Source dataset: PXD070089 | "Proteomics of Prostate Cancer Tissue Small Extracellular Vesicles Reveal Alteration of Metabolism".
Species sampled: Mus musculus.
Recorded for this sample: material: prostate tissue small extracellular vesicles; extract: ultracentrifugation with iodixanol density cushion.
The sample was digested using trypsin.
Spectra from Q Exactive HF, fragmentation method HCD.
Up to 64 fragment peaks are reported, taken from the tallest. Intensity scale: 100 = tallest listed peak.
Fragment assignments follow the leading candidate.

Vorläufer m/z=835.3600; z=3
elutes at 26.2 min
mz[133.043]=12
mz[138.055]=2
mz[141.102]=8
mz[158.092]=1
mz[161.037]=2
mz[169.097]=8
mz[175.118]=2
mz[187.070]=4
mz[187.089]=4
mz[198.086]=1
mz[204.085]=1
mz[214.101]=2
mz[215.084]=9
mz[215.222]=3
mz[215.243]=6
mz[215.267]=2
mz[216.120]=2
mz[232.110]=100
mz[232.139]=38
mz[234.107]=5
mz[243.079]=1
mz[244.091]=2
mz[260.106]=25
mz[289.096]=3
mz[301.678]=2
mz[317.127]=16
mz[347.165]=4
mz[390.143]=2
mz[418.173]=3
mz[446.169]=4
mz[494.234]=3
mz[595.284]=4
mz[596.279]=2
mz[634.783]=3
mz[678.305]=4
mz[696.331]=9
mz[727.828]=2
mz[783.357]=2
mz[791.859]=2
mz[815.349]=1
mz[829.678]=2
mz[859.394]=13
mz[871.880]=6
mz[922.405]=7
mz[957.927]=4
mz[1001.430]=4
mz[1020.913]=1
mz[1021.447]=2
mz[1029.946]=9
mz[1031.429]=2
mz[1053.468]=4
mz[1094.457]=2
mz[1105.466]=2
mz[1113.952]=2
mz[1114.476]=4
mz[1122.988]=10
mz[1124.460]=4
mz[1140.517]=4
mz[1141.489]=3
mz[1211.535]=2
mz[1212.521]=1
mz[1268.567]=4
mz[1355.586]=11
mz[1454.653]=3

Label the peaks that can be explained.
175.12 → y1
232.14 → y2
347.17 → y3
494.23 → y4
595.28 → y5
696.33 → y6
859.39 → y7
1053.47 → y8
1140.52 → y9
1211.54 → y10
1268.57 → y11
634.78 → y11^2
1355.59 → y12
678.31 → y12^2
1454.65 → y13
727.83 → y13^2
791.86 → y14^2
871.88 → y15^2
922.41 → y16^2
957.93 → y17^2
1001.43 → y18^2
1029.95 → y19^2
1094.46 → y20^2
1122.99 → y21^2
260.11 → b2
317.13 → b3
446.17 → b4
158.09 → y1-17
783.36 → y14-17^2
1021.45 → y19-17^2
1114.48 → y21-17^2
133.04 → a1
232.11 → a2
418.17 → a4
829.68 → prec-17^3
187.07 → int(GE)
244.09 → int(GEG)
289.10 → int(C(cam)Q)
390.14 → int(TC(cam)Q)

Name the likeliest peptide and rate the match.
C(cam)VGEGSATC(cam)QVSGASH(cam)YTTFDGR [very likely, 90%]